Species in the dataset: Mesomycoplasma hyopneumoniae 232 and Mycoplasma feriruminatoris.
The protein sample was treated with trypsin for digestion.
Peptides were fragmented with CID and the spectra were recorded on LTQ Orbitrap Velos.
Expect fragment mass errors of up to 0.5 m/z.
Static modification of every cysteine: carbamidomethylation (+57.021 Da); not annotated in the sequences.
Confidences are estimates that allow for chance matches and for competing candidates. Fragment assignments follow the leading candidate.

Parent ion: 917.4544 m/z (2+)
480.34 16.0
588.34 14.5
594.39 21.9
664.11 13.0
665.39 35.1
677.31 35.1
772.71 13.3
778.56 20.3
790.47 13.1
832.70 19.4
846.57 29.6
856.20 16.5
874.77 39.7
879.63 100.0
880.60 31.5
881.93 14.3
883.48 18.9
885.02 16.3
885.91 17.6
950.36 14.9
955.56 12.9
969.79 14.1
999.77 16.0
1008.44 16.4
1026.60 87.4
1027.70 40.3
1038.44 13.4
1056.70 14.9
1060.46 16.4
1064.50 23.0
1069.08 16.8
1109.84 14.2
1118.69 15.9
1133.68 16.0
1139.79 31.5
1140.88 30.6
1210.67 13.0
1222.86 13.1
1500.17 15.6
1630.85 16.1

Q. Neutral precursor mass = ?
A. The expression (m/z − 1.00728) × 2 evaluates to 1832.894 Da.

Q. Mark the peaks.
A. 480.34 (y4), 594.39 (y5), 665.39 (y6), 778.56 (y7), 879.63 (y8), 1026.60 (y9), 1139.79 (y10), 1210.67 (y11), 955.56 (b8), 1630.85 (b14), 677.31 (b6-H2O), 790.47 (b7-H2O), 1038.44 (b9-H2O), 880.60 (y8 isotope), 1027.70 (y9 isotope)

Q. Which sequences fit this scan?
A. EMESFALFTIANYLGK
Estimated confidence: confident, 99%

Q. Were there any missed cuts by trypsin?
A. Missed sites: 0.

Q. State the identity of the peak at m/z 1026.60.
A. The peak at m/z 1026.60 is assigned to y9, which represents the last 9 residues (FTIANYLGK), charge 1+.

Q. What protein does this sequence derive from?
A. Uridine phosphorylase (deoD, Q601A5, Mesomycoplasma hyopneumoniae), residues 179 to 194.

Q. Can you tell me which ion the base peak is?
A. That peak, m/z 879.63, is y8: the last 8 residues (TIANYLGK), charge 1+.